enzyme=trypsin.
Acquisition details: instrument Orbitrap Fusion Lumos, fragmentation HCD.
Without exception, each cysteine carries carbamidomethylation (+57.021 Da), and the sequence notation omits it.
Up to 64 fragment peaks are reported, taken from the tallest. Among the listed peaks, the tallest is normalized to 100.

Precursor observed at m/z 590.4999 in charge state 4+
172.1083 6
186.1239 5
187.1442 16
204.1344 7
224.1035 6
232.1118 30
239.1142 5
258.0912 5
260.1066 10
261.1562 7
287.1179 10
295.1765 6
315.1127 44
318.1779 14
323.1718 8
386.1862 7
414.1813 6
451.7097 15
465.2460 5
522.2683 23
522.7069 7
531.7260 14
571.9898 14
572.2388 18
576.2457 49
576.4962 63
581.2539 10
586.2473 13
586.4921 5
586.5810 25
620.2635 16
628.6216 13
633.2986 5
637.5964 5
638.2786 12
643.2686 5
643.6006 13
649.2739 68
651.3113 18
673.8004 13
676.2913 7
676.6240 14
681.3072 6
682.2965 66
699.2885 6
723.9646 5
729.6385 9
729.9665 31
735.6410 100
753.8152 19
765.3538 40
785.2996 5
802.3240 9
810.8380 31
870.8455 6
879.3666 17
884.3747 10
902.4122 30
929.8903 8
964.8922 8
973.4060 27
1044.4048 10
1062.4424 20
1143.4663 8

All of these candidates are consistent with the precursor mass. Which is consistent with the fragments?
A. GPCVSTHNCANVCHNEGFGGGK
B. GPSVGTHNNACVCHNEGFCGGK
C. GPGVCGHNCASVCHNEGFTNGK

A, namely GPCVSTHNCANVCHNEGFGGGK. Matching the b and y ions to the spectrum gives 26 for A, 3 for B and 3 for C.

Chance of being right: 0.99
Ions assigned: 735.6410 = y20(3+) | 649.2739 = b12(2+) | 682.2965 = y19(3+) | 576.4962 = y21(4+) iso1 | 576.2457 = y21(4+) | 315.1127 = b3 | 765.3538 = y8 | 810.8380 = y15(2+) | 902.4122 = y9 | 232.1118 = internal CV-CO | 973.4060 = y18(2+) | 586.5810 = y16(3+) | 522.2683 = y6 | 1062.4424 = y10 | 753.8152 = y14(2+) | 651.3113 = y7 | 879.3666 = y16(2+) | 620.2635 = y17(3+) | 451.7097 = y9(2+) | 531.7260 = y10(2+) | 318.1779 = y4 | 673.8004 = y13(2+) | 586.2473 = precursor-NH3(4+) | 638.2786 = y12(2+) | 581.2539 = y11(2+) | 260.1066 = internal CV | 287.1179 = a3 | 802.3240 = y15-NH3(2+) | 929.8903 = y17(2+) | 964.8922 = y18-NH3(2+) | 204.1344 = y2 | 386.1862 = a4 | 261.1562 = y3 | 414.1813 = b4 | 870.8455 = y16-NH3(2+) | 239.1142 = internal TH | 186.1239 = y2-H2O | 633.2986 = y7-H2O | 258.0912 = internal PC | 465.2460 = y5